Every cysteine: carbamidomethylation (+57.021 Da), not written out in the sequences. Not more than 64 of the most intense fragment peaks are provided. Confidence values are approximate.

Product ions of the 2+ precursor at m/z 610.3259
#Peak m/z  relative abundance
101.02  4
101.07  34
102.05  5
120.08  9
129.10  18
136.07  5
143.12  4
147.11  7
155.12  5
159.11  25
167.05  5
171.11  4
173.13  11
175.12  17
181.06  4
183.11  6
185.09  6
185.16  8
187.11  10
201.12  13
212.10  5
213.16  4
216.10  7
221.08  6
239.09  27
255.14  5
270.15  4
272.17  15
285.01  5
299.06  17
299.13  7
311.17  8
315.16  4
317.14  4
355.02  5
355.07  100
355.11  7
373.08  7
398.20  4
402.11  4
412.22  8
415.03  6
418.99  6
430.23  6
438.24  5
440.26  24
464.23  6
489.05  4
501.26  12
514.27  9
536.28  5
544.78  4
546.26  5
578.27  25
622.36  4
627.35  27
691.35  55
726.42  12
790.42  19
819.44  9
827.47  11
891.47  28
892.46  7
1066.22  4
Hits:
* LSQTVLNAM(+15.99)AR, probability 99%
Modifications: oxidation on M9 | Chemical formula: C50H90N16O17S | Calculated monoisotopic mass: 1218.6391 Da | Mass error: -1.5 ppm | Matched intensity: 43% | Organism: Marchantia polymorpha | Neutral mass: 1218.637 Da | Peptide ends: one end was not made by the enzyme | Order not shown by the fragments: L1-S2, M9-A10
Ions assigned: 691.35: y6 | 101.07: imm Q | 891.47: y8 | 627.35: y6-CH4SO | 578.27: y5 | 790.42: y7 | 175.12: y1 | 201.12: b2 | 501.26: y9-H2O^2 | 726.42: y7-CH4SO | 827.47: b8 | 173.13: a2 | 514.27: y5-CH4SO | 412.22: b4-H2O | 311.17: b3-H2O | 299.13: internal SQT-H2O | 183.11: b2-H2O | 430.23: b4 | 464.23: y4 | 544.78: y10-H2O^2 | 317.14: internal SQT

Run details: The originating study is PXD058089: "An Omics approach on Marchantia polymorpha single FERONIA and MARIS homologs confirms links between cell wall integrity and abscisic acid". Material from Marchantia polymorpha was analysed. The sample: run type: fraction series; material: thallus with rhizoids; pooled conditions: Tak-1, Tak-2, Mpfer-1, Mpmri-1; extract: strong cation exchange fractionation; fraction: SCX fraction 6. Proteolysis: trypsin. Peptides were fragmented with HCD and the spectra were recorded on Q Exactive Plus.